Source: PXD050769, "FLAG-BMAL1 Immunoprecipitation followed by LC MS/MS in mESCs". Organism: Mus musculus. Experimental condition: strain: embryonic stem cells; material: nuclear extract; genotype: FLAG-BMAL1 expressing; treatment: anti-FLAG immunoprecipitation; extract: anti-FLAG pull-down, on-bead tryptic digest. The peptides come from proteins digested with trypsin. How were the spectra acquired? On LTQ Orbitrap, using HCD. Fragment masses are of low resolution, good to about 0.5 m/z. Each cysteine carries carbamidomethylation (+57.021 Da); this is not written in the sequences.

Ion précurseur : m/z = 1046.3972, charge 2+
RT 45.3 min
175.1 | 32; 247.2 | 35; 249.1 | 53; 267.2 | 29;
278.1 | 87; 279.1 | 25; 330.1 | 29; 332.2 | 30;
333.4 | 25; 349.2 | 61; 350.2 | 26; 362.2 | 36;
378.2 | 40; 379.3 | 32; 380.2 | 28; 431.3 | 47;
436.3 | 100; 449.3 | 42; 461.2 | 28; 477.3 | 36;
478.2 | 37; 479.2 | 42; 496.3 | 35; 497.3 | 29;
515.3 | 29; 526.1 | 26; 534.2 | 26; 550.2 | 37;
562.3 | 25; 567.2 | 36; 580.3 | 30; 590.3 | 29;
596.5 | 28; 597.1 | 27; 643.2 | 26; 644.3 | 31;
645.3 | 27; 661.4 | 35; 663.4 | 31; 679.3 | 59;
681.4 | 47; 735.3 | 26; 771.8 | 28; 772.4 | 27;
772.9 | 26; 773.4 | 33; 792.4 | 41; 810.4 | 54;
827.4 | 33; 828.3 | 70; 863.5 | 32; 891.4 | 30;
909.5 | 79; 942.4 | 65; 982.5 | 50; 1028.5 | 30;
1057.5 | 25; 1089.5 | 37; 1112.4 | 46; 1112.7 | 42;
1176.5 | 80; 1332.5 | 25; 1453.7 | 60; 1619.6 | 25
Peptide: GGYMDDGGYSM[+15.9949]NFNMSSSR
Confidence: near certain
Modified residues: oxidation on M11 | Chemical formula: C84H122N24O33S3 | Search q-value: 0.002 | Measured neutral mass: 2090.780 Da | Residues the ladder does not order: G1-Y3, M4-D6, G7-Y9
Fragment assignments: {"y1": 175.1, "b3": 278.1, "y3-NH3": 332.2, "y3": 349.2, "y4": 436.3, "a5": 496.3, "y5": 567.2, "y6": 681.4, "b8-H2O": 735.3, "y7": 828.3, "y8": 942.4, "y9": 1089.5, "y10": 1176.5, "y13": 1453.7}